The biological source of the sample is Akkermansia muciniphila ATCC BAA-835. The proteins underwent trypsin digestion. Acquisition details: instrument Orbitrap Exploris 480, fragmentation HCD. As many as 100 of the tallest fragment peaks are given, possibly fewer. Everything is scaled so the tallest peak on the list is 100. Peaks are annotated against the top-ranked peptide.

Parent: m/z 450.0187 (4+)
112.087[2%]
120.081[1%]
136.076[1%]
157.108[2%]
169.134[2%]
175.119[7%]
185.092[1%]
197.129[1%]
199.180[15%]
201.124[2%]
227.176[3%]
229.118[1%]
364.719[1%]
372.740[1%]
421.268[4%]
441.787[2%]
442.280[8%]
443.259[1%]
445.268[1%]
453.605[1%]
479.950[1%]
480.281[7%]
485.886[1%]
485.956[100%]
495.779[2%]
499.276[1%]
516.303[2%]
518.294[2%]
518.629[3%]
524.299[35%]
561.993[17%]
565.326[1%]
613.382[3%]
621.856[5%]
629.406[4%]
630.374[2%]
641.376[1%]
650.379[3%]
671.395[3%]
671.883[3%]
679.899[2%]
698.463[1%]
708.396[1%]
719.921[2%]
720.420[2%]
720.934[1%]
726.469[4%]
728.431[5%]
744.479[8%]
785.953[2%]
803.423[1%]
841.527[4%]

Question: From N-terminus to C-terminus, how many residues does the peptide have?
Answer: The peptide has 15 residues.

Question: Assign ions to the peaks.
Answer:
175.119: y1 +R
445.268: y3 +NR
516.303: y4 +A
495.779: y8²⁺
630.374: y10²⁺ +LR
679.899: y11²⁺ +V
453.605: y11³⁺
728.431: y12²⁺ +P
485.956: y12³⁺
364.719: y12⁴⁺
785.953: y13²⁺ +D
524.299: y13³⁺
561.993: y14³⁺ +I
227.176: b2 +II
641.376: b11²⁺
157.108: y1-H2O
499.276: y4-NH3
621.856: y10-NH3²⁺
671.395: y11-NH3²⁺
719.921: y12-NH3²⁺
199.180: a2
169.134: internal PV-CO
197.129: internal PV
201.124: internal ID-CO
229.118: internal ID
112.087: immonium R-NH3
136.076: immonium Y
720.420: y12-NH3²⁺ M+1

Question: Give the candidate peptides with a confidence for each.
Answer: IIDPVLRPTYIANRR
Match probability: 99%